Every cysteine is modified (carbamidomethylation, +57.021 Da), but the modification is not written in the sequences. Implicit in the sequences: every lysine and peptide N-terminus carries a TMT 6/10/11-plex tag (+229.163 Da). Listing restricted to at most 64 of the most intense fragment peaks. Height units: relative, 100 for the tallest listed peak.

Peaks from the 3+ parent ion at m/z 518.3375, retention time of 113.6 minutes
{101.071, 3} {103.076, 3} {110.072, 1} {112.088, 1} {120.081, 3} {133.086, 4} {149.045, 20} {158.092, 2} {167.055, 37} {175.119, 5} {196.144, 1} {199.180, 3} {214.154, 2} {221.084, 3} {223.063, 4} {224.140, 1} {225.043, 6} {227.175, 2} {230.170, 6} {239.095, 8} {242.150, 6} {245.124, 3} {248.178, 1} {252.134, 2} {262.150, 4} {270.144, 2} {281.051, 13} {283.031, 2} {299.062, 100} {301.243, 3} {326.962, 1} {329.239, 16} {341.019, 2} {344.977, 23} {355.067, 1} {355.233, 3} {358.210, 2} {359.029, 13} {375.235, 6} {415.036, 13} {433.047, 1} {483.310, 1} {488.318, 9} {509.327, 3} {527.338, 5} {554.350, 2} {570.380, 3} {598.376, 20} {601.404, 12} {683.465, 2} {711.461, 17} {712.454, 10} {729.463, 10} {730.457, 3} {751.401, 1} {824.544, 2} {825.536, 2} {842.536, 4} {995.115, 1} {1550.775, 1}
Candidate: VPTALLQLLLSR, 99%
Mods: only the fixed ones
Molecular formula: C69[13C]4H130N17[15N]O18
Theoretical neutral mass: 1551.9915 Da
Mass error: -0.5 ppm
Backbone bonds with an ion: 10 of 11
Protein match: Galectin-3-binding protein (CANT1, A0A8C0RWJ2)
Position in protein: 678-689
Organism: Canis lupus
Order not shown by the fragments: P2-T3
Assigned peaks:
- 598.38: b4
- 711.46: b5
- 329.24: b1
- 601.40: y5
- 729.46: y6
- 488.32: y4
- 375.24: y3
- 230.17: intact tag
- 175.12: y1
- 527.34: b3
- 262.15: y2
- 301.24: a1
- 245.12: y2-NH3
- 101.07: immonium Q
- 509.33: b3-H2O
- 570.38: a4
- 355.23: int LLQ
- 824.54: b6
- 158.09: y1-NH3
- 683.47: a5
- 252.13: int PTA-H2O
- 270.14: int PTA
- 358.21: y3-NH3
- 112.09: immonium R-NH3

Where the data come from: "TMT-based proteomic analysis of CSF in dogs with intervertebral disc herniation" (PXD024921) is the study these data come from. This one is from Canis lupus familiaris. Experimental condition: material: cerebrospinal fluid; multiplexed groups: intervertebral disc herniation and healthy control, with pooled internal standard. Digestion: trypsin. The data come from Q Exactive Plus.